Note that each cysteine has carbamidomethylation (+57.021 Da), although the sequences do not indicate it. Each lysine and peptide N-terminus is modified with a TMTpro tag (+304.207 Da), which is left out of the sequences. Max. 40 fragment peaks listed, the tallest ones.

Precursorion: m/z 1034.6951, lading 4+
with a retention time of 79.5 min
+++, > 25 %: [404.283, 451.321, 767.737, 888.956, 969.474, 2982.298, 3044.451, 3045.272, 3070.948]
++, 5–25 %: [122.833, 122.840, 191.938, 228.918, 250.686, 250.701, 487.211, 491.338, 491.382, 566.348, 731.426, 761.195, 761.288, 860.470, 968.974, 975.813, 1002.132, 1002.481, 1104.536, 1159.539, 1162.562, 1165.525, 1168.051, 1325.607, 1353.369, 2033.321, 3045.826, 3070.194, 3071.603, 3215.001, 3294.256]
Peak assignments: 404.283 -> b1 | 451.321 -> y1 | 566.348 -> y2 | 731.426 -> b4 | 860.470 -> b5 | 888.956 -> y13^2 | 968.974 -> y14^2 | 1104.536 -> b7
Top candidate: VPTEEEDGS(+79.97)S(+79.97)LEADM(+15.99)ECPNQRPTESSDVDK [0.90]
PTMs: phosphorylation on S9, phosphorylation on S10 and oxidation on M15; Theoretical neutral mass: 4134.7457 Da; Share of listed intensity explained: 27%; Bond coverage: 8 of 29; Source protein: Heat shock protein 105 kDa (Hsph1, Q61699); Residues: 501-530; Protein's organism: Mus musculus; Order not shown by the fragments: P2-E4, E6-D7, G8-E16, P18-V28

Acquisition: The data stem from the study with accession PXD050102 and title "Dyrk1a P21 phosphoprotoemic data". The sample under study is from Mus musculus. Recorded for this sample: material: whole brain; time: postnatal day 21; extract: phosphopeptide immunoaffinity enrichment. Proteins were subjected to digestion with trypsin. Which instrument and fragmentation? Orbitrap Fusion and HCD.